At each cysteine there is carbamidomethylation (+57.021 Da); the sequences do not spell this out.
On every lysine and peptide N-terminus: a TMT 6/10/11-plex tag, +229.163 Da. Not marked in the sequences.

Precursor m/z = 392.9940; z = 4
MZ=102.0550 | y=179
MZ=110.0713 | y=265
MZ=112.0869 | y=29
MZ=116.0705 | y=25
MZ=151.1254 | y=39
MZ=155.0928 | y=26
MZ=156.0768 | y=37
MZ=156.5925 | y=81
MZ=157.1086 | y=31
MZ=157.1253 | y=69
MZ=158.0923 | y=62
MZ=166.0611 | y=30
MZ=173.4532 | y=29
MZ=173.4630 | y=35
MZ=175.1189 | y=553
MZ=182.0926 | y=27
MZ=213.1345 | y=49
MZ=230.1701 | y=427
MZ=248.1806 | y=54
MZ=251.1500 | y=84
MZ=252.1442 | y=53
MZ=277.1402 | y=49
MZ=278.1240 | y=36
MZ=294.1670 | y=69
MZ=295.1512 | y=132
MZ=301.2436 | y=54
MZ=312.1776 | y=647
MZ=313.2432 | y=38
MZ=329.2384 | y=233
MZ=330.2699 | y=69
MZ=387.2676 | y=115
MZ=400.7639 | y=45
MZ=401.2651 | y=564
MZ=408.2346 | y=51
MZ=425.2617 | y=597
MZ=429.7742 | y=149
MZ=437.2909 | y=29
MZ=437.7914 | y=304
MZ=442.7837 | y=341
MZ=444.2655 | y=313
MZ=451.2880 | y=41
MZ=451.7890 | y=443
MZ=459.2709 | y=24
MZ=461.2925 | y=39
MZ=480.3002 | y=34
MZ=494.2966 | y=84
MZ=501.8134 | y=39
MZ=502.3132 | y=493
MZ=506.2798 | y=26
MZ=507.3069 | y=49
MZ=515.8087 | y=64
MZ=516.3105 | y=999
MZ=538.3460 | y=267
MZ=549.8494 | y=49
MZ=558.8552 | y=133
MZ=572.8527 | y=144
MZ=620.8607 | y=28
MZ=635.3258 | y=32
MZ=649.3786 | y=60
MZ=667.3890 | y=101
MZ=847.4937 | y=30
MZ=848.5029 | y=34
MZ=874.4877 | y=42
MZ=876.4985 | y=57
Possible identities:
  VDKTELLHR, probability 99%
PTMs: only the fixed ones
Mass error: +1.1 ppm
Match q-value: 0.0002
From protein: Cilia- and flagella-associated protein 184 (CFAP184, Q2M329)
Position in protein: 515-523
Organism: Homo sapiens
Observed mass: 1567.947 Da
Peak annotations: b5^2 at 516.3105 | y2 at 312.1776 | y3 at 425.2617 | b3^2 at 401.2651 | y1 at 175.1189 | b4^2 at 451.7890 | intact tag at 230.1701 | b4-H2O^2 at 442.7837 | b2 at 444.2655 | y4 at 538.3460 | H immonium at 110.0713 | b1 at 329.2384 | E immonium at 102.0550 | b6^2 at 572.8527 | y2-NH3 at 295.1512 | y5 at 667.3890 | internal LH at 251.1500 | y2^2 at 156.5925 | y2-H2O at 294.1670 | y1-NH3 at 158.0923 | y5-H2O at 649.3786 | a1 at 301.2436 | y3-NH3 at 408.2346 | b5-H2O^2 at 507.3069 | y3^2 at 213.1345 | y1-H2O at 157.1086 | R-NH3 immonium at 112.0869 | y8^2 at 620.8607

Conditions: The biological material was derived from Homo sapiens. Experimental condition: material: sperm from semen; clinical group: normal. Peptides were produced with trypsin as the protease. Instrument: Orbitrap Fusion, HCD.